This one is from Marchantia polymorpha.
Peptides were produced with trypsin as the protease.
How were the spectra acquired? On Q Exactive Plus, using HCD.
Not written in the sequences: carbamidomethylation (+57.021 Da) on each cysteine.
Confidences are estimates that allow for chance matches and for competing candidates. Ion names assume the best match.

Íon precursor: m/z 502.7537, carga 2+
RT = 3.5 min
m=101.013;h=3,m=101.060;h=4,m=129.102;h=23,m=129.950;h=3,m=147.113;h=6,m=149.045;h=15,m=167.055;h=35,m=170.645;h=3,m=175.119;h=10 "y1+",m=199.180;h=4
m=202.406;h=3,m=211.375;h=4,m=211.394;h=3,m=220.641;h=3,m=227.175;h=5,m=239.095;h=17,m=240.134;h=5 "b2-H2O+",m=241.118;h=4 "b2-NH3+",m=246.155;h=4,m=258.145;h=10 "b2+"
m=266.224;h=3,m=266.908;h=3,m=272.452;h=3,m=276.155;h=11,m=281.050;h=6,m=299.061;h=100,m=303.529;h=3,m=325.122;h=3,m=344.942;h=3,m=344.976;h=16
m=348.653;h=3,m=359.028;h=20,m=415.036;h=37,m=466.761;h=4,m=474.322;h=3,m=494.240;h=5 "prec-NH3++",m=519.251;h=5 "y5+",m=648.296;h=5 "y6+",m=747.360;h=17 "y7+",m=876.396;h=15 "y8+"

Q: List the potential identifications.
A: KEVEASADR (0.99)

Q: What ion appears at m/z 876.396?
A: The peak at m/z 876.396 is assigned to y8+, which represents the last 8 residues (EVEASADR), charge 1+.

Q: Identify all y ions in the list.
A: y1, y5, y6, y7 and y8.